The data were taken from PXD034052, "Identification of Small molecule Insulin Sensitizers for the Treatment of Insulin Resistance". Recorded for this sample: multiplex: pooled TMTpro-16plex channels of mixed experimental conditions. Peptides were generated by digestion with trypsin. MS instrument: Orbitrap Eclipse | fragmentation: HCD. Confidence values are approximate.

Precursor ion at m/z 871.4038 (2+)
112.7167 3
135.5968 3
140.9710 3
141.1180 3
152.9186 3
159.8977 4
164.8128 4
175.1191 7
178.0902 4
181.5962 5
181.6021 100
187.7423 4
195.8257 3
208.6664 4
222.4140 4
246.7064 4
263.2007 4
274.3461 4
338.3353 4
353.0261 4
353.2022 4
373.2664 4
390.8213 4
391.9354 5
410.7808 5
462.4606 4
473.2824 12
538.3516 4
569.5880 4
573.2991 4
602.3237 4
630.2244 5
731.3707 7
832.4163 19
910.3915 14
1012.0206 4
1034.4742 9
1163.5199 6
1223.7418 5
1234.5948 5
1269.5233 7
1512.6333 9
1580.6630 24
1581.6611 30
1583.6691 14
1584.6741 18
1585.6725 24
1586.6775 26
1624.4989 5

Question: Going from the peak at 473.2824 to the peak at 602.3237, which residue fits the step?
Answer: The spacing comes out at 129.0413. That corresponds to glutamate (E), residue mass 129.0426.

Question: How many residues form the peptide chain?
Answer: It contains 12 residues.

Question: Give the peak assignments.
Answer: 175.12 [y1], 473.28 [y4], 602.32 [y5], 731.37 [y6], 832.42 [y7], 1034.47 [y9], 1163.52 [y10], 910.39 [b5], 1269.52 [b8]

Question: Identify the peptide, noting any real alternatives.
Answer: {"(tmtpro)-NC(cam)ESDTEENIAR": "99%"}

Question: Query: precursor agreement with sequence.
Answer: By calculation the m/z is 871.4027, which means an error of +1.2 ppm.

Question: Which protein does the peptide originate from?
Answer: Death-associated protein kinase 2 (Dapk2, Q8VDF3), residues 346 to 357.

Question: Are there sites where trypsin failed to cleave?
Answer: Missed cleavages: none.

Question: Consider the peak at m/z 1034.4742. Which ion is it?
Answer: That peak, m/z 1034.4742, is y9: the last 9 residues (SDTEENIAR), charge 1+.